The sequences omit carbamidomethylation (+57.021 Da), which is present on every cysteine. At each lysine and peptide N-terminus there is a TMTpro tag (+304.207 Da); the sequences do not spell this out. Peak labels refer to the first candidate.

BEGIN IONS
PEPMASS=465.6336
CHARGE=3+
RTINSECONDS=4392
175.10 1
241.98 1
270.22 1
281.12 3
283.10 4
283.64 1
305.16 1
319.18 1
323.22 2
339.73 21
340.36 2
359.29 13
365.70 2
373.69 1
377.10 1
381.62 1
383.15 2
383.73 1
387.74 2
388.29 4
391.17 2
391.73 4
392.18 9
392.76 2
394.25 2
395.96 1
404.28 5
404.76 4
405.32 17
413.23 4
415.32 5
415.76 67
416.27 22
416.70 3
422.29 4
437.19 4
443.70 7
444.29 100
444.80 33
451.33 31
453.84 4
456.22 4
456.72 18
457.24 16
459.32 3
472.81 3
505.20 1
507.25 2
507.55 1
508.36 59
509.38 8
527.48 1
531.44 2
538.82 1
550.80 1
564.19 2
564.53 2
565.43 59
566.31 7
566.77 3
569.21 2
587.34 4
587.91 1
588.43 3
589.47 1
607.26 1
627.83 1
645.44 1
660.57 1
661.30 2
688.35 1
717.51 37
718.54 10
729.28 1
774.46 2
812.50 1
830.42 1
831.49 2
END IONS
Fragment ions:
339.73 → y4^2
359.29 → b4^2
415.76 → b5^2
444.29 → b6^2
451.33 → y1
457.24 → b2-H2O
472.81 → b7^2
508.36 → y2
509.38 → y2+i
565.43 → y3
566.31 → y3+i
717.51 → b4
718.54 → b4+i
Likeliest peptide: VALELGGK (confidence 99%)
Theoretical neutral mass: 1393.8790 Da
Mass error: -0.0 ppm
Explained intensity: 65%
Cleavages seen: 4 of 7
Measured neutral mass: 1393.879 Da
Order not fixed by the main ion series: V1-E4

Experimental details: Sample species: Streptomyces formicae. Sample conditions: material: whole-cell biomass; medium: SFM agar; time: 5 days growth. The proteins were cleaved with trypsin. MS/MS on Orbitrap Eclipse, fragmentation by CID. Low-resolution MS/MS; allow 0.5 m/z on fragment masses.